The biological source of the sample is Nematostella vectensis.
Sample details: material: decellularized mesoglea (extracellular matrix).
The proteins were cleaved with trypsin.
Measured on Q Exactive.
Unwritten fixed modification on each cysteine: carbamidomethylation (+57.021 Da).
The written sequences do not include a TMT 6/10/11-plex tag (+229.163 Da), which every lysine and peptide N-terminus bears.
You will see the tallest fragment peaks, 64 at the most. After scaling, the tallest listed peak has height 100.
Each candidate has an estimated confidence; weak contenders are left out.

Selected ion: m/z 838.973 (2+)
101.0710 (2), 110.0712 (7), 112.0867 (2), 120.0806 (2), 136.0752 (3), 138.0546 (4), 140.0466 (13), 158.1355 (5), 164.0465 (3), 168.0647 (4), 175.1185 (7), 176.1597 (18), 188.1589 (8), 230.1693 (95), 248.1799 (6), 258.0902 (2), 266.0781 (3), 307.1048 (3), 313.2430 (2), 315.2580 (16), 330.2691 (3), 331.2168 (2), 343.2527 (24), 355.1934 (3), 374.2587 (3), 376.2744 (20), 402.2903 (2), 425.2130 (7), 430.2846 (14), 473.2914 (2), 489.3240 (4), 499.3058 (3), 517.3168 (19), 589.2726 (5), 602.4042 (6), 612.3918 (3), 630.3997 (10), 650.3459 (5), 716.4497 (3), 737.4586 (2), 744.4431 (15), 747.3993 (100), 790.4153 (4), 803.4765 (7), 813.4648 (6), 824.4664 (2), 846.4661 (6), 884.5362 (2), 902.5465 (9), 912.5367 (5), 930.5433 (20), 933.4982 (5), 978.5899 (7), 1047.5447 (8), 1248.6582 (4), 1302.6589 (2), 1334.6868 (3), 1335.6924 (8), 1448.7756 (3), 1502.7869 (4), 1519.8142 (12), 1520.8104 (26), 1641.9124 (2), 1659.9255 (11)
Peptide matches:
1. LSSINSVPCNK	almost certain, 99%
Modifications: only the fixed ones | Calculated monoisotopic mass: 1675.9333 Da | Explained intensity: 66% | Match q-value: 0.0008 | Taxon: Nematostella vectensis | Measured neutral mass: 1675.931 Da
Peaks accounted for:
101.0710 2 ?
110.0712 7 ?
112.0867 2 ?
120.0806 2 ?
136.0752 3 ?
138.0546 4 ?
140.0466 13 ?
158.1355 5 ?
164.0465 3 ?
168.0647 4 ?
175.1185 7 ?
176.1597 18 ?
188.1589 8 ?
230.1693 95 cleaved tag
248.1799 6 ?
258.0902 2 internal-PC
266.0781 3 ?
307.1048 3 ?
313.2430 2 ?
315.2580 16 a1
330.2691 3 ?
331.2168 2 ?
343.2527 24 b1
355.1934 3 ?
374.2587 3 ?
376.2744 20 y1
402.2903 2 a2
425.2130 7 ?
430.2846 14 b2
473.2914 2 y2-NH3
489.3240 4 a3
499.3058 3 b3-H2O
517.3168 19 b3
589.2726 5 ?
602.4042 6 a4
612.3918 3 b4-H2O
630.3997 10 b4
650.3459 5 y3
716.4497 3 a5
737.4586 2 ?
744.4431 15 b5
747.3993 100 y4
790.4153 4 ?
803.4765 7 ?
813.4648 6 b6-H2O
824.4664 2 ?
846.4661 6 y5
884.5362 2 ?
902.5465 9 a7
912.5367 5 b7-H2O
930.5433 20 b7
933.4982 5 y6
978.5899 7 ?
1047.5447 8 y7
1248.6582 4 ?
1302.6589 2 ?
1334.6868 3 y10
1335.6924 8 ?
1448.7756 3 ?
1502.7869 4 ?
1519.8142 12 ?
1520.8104 26 ?
1641.9124 2 ?
1659.9255 11 ?